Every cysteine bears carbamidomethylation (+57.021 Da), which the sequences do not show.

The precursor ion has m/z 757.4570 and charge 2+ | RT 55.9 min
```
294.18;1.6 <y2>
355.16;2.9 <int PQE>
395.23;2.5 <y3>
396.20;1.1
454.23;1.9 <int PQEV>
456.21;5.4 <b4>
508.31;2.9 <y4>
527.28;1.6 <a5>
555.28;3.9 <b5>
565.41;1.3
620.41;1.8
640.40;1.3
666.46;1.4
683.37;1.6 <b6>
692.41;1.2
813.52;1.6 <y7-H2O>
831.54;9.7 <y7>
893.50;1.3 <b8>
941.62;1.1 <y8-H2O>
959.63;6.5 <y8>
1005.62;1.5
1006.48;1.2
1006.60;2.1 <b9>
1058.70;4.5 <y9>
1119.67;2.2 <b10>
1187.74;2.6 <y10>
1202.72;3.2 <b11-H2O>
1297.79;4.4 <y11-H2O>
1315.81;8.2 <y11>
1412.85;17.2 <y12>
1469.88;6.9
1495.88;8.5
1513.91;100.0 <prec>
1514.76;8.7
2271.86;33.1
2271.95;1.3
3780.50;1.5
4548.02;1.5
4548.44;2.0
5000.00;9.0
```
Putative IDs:
1) TPQEVKPLLLTFK	confident, 99%
Calculated mass: 1512.8916 Da
Explained intensity: 69%
Cleavages seen: 10 of 12
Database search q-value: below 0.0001
Order not fixed by the main ion series: P7-L8, F12-K13

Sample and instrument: Taxonomy: Adineta vaga. Sample conditions: material: whole animal soluble protein extract. For digestion, trypsin was used. The measurements were made on timsTOF Pro.